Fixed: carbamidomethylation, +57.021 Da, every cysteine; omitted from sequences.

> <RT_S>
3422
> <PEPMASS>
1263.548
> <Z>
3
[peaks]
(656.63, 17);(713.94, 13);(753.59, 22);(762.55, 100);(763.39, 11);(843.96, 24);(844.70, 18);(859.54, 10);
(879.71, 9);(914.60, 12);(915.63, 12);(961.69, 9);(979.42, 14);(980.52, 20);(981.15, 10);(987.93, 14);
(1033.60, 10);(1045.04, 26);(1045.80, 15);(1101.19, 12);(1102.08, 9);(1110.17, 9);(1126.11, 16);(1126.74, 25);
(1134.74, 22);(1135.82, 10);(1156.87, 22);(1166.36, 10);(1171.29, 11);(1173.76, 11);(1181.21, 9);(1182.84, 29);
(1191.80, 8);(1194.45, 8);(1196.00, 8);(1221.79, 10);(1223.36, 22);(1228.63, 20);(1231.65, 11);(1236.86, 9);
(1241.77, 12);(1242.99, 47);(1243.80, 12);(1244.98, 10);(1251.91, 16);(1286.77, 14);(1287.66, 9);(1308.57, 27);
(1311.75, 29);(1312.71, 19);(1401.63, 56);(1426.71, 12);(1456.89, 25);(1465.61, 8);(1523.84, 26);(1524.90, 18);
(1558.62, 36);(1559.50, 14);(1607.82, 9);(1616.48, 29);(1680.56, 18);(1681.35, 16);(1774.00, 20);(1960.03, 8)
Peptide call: EIWEDGEQWIGDQ(deam)LETTAYPN(deam)GKPDLSEGEQHD
Posterior probability: 0.85
PTMs: deamidation on Q13 and deamidation on N21 | Calculated monoisotopic mass: 3787.6286 Da | Explained intensity: 50% | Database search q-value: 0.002 | Source protein: Molybdopterin synthase catalytic subunit (moaE, O31705) | Location: 125-157
Annotation:
| m/z | ion |
|---|---|
| 656.63 | y12++ |
| 713.94 | y13++ |
| 762.55 | y14++ |
| 843.96 | y15++ |
| 859.54 | b7 |
| 879.71 | y16++ |
| 914.60 | y8 |
| 980.52 | y18++ |
| 1045.04 | y19++ |
| 1126.74 | y10 |
| 1166.36 | y21++ |
| 1286.77 | b10 |
| 1287.66 | b10 iso1 |
| 1308.57 | y24++ |
| 1311.75 | y12 |
| 1312.71 | y12 iso1 |
| 1401.63 | y25++ |
| 1426.71 | y13 |
| 1523.84 | y14 |
| 1524.90 | y14 iso1 |
| 1558.62 | y28++ |
| 1616.48 | y29++ |
| 1774.00 | y31++ |
| 1960.03 | y18 |

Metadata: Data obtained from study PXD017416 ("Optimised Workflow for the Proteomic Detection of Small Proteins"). The sample comes from Bacillus subtilis subsp. subtilis str. 168. Sample conditions: strain: 168 trp+; material: cells (intracellular proteins); extract: Lys-C digest; method: LTQ Orbitrap Elite, CID. MS/MS fragmentation: CID. MS2 resolution: low (0.5 m/z tolerance).